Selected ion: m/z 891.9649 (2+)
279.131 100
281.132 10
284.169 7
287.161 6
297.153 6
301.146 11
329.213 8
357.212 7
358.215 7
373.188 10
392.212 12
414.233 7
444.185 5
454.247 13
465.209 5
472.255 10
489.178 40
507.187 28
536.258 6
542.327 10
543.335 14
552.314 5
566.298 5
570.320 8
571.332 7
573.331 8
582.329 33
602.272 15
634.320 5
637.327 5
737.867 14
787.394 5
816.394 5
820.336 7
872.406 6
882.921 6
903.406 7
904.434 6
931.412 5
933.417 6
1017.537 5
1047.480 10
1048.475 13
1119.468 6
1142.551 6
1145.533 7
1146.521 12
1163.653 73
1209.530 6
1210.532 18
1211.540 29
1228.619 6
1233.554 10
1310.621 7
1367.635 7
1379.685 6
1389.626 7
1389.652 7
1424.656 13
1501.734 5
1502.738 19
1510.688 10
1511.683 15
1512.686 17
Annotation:
ion	m/z
y11	1163.653
y11²⁺	582.329
b4	507.187
b12	1379.685
y11-H2O²⁺	573.331
b4-H2O	489.178
b5-H2O	602.272
VTGV internal	357.212
Putative peptide: C(+39.99)VYTIPAHQNLVTGVK 0.35; or something else 0.65

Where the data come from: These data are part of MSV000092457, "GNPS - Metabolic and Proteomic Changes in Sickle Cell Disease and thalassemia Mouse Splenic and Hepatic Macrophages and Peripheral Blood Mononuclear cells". Species of origin: Mus musculus. Macrophages isolated from spleen and liver, plus peripheral blood mononuclear cells, from mice; metabolomic and proteomic LC-MS on a timsTOF Pro 2. Recorded for this sample: material: spleen macrophages; health: beta-thalassemia; genotype: Hbbth3/+ (heterozygous beta1/beta2 globin deletion). The proteins were cleaved with trypsin. The peptides were measured on timsTOF Pro 2.